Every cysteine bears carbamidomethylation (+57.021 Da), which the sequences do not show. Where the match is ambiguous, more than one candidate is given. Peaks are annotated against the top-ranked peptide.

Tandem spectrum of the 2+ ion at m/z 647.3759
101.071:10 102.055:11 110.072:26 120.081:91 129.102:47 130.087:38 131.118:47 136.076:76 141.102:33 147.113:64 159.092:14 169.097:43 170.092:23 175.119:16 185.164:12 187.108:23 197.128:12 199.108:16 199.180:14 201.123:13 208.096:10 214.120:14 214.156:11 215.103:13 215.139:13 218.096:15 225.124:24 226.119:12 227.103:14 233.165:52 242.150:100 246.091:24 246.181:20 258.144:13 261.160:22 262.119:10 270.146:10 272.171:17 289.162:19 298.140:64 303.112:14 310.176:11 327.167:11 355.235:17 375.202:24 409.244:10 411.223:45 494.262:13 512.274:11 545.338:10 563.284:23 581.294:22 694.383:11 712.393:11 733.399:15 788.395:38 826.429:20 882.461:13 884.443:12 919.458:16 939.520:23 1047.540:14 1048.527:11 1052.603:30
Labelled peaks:
m/z 147.113: y1
m/z 310.176: y2
m/z 411.223: y3
m/z 712.393: y6
m/z 826.429: y7
m/z 939.520: y8
m/z 1052.603: y9
m/z 242.150: b2
m/z 355.235: b3
m/z 129.102: y1-H2O
m/z 130.087: y1-NH3
m/z 694.383: y6-H2O
m/z 225.124: b2-NH3
m/z 214.156: a2
m/z 101.071: Q immonium
m/z 136.076: Y immonium
Match: LQLLNSTLTYK (99%)
PTMs: none
Chemical formula: C59H100N14O18
Monoisotopic mass: 1292.7340 Da
Intensity explained: 35%
Cleavages seen: 7 of 10
Protein match: ABC transporter domain-containing protein (pmp-1, Q18597)
Organism: Caenorhabditis elegans

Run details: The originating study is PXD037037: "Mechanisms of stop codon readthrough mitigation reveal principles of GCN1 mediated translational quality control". The study's record names Caenorhabditis elegans and Homo sapiens. Protease used: trypsin. How were the spectra acquired? On Q Exactive HF, using HCD.